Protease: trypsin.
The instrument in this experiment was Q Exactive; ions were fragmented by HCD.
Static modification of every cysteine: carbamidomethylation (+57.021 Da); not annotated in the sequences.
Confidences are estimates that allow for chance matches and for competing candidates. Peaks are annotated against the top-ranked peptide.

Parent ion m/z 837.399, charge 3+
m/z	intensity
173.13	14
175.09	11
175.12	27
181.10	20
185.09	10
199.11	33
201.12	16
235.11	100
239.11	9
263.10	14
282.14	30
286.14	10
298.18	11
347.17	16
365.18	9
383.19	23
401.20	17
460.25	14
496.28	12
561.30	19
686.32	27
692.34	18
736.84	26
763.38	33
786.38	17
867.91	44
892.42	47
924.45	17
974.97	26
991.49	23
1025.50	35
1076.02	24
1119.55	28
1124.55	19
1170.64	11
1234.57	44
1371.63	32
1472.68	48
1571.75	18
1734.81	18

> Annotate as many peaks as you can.
175.12 = y1 +R; 347.17 = y3 +GD; 460.25 = y4 +L; 561.30 = y5 +T; 692.34 = y6 +M; 763.38 = y7 +A; 892.42 = y8 +E; 991.49 = y9 +V; 1119.55 = y10 +Q; 1234.57 = y11 +D; 1371.63 = y12 +H; 686.32 = y12^2; 1472.68 = y13 +T; 736.84 = y13^2; 1571.75 = y14 +V; 786.38 = y14^2; 1734.81 = y15 +Y; 867.91 = y15^2; 924.45 = y16^2 +I; 974.97 = y17^2 +T; 1025.50 = y18^2 +T; 1076.02 = y19^2 +T; 1124.55 = y20^2 +P; 263.10 = b2 +DF; 235.11 = a2; 173.13 = internal VT-CO; 181.10 = internal PT-H2O; 199.11 = internal PT; 201.12 = internal VT; 239.11 = internal TH; 286.14 = internal LGD; 401.20 = internal PTTT

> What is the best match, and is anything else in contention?
DFPTTTIYVTHDQVEAMTLGDR (99%)

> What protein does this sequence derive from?
Sugar-binding transport ATP-binding protein (COPRO5265_0369, B5Y7I8, Coprothermobacter proteolyticus), residues 182 to 203.

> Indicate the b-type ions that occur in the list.
b2.